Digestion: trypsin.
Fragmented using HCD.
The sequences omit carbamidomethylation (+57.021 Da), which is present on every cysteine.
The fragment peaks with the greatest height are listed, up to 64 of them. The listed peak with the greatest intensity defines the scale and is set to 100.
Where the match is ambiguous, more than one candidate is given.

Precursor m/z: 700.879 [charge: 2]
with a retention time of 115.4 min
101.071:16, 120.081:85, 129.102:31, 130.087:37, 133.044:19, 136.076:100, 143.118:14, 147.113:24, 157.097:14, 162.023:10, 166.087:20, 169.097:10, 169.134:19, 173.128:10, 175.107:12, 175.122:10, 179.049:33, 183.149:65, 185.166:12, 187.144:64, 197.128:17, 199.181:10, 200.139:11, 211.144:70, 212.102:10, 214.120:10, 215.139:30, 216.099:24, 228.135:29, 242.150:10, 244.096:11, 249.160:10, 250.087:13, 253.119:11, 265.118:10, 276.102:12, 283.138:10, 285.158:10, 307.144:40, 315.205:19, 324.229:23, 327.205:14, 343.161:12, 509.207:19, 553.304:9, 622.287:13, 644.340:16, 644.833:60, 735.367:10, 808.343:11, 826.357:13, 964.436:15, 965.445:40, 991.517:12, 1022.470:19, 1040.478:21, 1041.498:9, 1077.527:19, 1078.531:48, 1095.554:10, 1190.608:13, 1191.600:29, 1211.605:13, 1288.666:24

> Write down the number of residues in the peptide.
Its length is 12 residues.

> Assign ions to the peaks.
129.102: y(1)-H2O+; 130.087: y(1)-NH3+; 133.044: immonium C(cam); 147.113: y(1)+; 183.149: a(2)+; 211.144: b(2)+; 307.144: y(2)+; 324.229: b(3)+; 343.161: int(LND); 509.207: y(4)+; 622.287: y(5)+; 644.340: y(11)++; 735.367: y(6)+; 964.436: y(8)+; 1077.527: y(9)+; 1190.608: y(10)+

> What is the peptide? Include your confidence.
IPLLNDILSDCK - confident

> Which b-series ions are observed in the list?
b2 and b3.

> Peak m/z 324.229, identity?
The ion observed at m/z 324.229 is b(3)+. It represents the first 3 residues (IPL), charge 1+.

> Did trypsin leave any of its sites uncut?
None present.